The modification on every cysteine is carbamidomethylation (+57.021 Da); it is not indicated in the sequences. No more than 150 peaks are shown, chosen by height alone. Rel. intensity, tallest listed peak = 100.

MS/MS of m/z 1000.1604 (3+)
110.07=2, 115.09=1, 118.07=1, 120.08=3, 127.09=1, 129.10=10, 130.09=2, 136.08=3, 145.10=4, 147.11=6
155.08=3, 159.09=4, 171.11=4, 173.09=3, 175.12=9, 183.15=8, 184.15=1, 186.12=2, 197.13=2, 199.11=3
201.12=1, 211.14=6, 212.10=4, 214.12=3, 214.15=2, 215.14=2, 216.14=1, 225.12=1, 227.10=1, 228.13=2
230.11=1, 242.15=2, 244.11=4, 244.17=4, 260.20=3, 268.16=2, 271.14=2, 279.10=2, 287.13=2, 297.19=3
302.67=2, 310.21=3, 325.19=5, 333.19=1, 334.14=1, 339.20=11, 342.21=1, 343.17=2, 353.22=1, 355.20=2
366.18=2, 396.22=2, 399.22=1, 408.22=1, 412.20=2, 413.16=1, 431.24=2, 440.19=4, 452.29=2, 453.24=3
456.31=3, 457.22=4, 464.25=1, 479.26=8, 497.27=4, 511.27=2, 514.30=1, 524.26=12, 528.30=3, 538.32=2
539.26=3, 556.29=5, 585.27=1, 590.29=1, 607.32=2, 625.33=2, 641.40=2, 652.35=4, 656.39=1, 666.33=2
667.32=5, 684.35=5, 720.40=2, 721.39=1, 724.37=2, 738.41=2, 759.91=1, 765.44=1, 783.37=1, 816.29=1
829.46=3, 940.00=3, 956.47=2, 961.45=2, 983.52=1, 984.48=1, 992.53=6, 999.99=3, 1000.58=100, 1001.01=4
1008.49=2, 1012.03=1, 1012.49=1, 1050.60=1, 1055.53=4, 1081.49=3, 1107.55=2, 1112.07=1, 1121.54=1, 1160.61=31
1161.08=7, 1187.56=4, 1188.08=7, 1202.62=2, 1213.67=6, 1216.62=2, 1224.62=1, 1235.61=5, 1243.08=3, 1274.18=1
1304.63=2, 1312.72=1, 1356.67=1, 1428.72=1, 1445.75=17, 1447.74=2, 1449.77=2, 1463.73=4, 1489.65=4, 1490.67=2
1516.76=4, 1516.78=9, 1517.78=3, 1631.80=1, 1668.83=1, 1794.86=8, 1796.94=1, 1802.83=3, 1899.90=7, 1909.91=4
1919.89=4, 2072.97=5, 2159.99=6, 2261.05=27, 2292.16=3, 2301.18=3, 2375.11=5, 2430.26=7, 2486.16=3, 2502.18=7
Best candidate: TAGGPLQITSYDYDAPINEYGMLRQPK, near certain, 99%
Modifications: none
Monoisotopic mass: 2997.4542 Da
Mass error: +1.7 ppm
Intensity explained: 33%
Organism: Brachypodium distachyon
Observed mass: 2997.459 Da
Annotated peaks:
| m/z | ion |
|---|---|
| 129.10 | y1-H2O |
| 130.09 | y1-NH3 |
| 136.08 | Imm-Y |
| 145.10 | a2 |
| 147.11 | y1 |
| 155.08 | b2-H2O |
| 173.09 | b2 |
| 212.10 | b3-H2O |
| 230.11 | b3 |
| 244.17 | y2 |
| 268.16 | internal GPL |
| 287.13 | b4 |
| 325.19 | internal PIN |
| 339.20 | internal PLQ |
| 355.20 | y3-NH3 |
| 366.18 | b5-H2O |
| 396.22 | internal GPLQ |
| 452.29 | internal PLQI |
| 479.26 | b6-H2O |
| 497.27 | b6 |
| 607.32 | b7-H2O |
| 625.33 | b7 |
| 641.40 | y5 |
| 666.33 | y11-NH3^2 |
| 720.40 | b8-H2O |
| 721.39 | b8-NH3 |
| 738.41 | b8 |
| 829.46 | y7 |
| 992.53 | y8 |
| 1187.56 | y20^2 |
| 1235.61 | y10 |
| 1243.08 | y21-NH3^2 |
| 1356.67 | y23^2 |
| 1428.72 | y12-NH3 |
| 1445.75 | y12 |
| 1516.78 | y13 |
| 1517.78 | y13 M+1 |
| 1631.80 | y14 |
| 1794.86 | y15 |
| 1909.91 | y16 |
| 2072.97 | y17 |
| 2159.99 | y18 |
| 2261.05 | y19 |
| 2502.18 | y21 |

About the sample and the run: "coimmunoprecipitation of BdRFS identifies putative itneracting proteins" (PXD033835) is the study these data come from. The sample is from Brachypodium distachyon. The study looks for proteins that interact with the Brachypodium distachyon Regulator of Stress and Flowering protein (BdRFS) in healthy leaf tissue. An N-terminally His-SUMO-tagged BdRFS, truncated by its first 45 residues to make it soluble, was used as bait for co-immunoprecipitation, and the eluted proteins were identified by LC-MS/MS. The proteins had been digested by trypsin. MS used: Q Exactive HF. Charge deconvolution was applied to those fragments whose charge was readable.